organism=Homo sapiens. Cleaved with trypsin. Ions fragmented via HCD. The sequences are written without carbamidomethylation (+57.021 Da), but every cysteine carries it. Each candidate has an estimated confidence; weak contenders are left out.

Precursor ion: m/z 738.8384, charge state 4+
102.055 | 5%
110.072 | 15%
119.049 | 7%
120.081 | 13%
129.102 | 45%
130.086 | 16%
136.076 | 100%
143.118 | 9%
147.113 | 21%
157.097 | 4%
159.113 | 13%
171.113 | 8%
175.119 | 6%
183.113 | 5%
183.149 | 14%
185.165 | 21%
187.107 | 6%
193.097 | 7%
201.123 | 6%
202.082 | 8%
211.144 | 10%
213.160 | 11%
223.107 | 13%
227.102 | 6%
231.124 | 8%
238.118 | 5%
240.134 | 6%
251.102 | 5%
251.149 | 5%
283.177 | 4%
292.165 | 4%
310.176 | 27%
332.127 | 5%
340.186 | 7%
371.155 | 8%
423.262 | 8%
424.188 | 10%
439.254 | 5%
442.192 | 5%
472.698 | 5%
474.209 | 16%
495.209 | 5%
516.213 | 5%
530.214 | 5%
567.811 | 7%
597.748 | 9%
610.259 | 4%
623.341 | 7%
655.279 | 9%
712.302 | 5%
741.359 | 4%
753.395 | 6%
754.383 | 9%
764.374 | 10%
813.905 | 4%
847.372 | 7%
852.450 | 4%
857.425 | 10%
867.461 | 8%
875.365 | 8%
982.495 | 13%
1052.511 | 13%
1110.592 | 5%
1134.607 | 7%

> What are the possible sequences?
[Gln->pyro-Glu]-QDKHYGYNSYSVSNSEKDIMAEIYK
Posterior probability: 0.99

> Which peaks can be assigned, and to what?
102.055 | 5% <imm E>
110.072 | 15% <imm H>
119.049 | 7% <?>
120.081 | 13% <?>
129.102 | 45% <y1-H2O>
130.086 | 16% <y1-NH3>
136.076 | 100% <imm Y>
143.118 | 9% <?>
147.113 | 21% <y1>
157.097 | 4% <?>
159.113 | 13% <internal-SV-CO>
171.113 | 8% <?>
175.119 | 6% <?>
183.113 | 5% <?>
183.149 | 14% <?>
185.165 | 21% <?>
187.107 | 6% <internal-SV>
193.097 | 7% <?>
201.123 | 6% <?>
202.082 | 8% <internal-NS>
211.144 | 10% <?>
213.160 | 11% <?>
223.107 | 13% <internal-SY-CO>
227.102 | 6% <?>
231.124 | 8% <?>
238.118 | 5% <?>
240.134 | 6% <?>
251.102 | 5% <internal-SY>
251.149 | 5% <?>
283.177 | 4% <?>
292.165 | 4% <y2-H2O>
310.176 | 27% <y2>
332.127 | 5% <internal-MAE>
340.186 | 7% <?>
371.155 | 8% <?>
423.262 | 8% <y3>
424.188 | 10% <?>
439.254 | 5% <?>
442.192 | 5% <?>
472.698 | 5% <?>
474.209 | 16% <b4-H2O>
495.209 | 5% <b8 2+>
516.213 | 5% <?>
530.214 | 5% <b9-NH3 2+>
567.811 | 7% <?>
597.748 | 9% <?>
610.259 | 4% <?>
623.341 | 7% <y5>
655.279 | 9% <b5>
712.302 | 5% <b6>
741.359 | 4% <?>
753.395 | 6% <?>
754.383 | 9% <y6>
764.374 | 10% <y13 2+>
813.905 | 4% <y14 2+>
847.372 | 7% <a7>
852.450 | 4% <?>
857.425 | 10% <y15 2+>
867.461 | 8% <y7>
875.365 | 8% <b7>
982.495 | 13% <y8>
1052.511 | 13% <?>
1110.592 | 5% <y9>
1134.607 | 7% <?>

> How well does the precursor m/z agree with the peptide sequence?
Expected m/z 738.8394; deviation -1.3 ppm.

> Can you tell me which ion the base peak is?
m/z 136.076 corresponds to imm Y, i.e. the immonium ion of tyrosine.

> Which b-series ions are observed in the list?
b5, b6, b7 and b8.

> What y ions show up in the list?
y1, y2, y3, y5, y6, y7, y8, y9, y13, y14 and y15.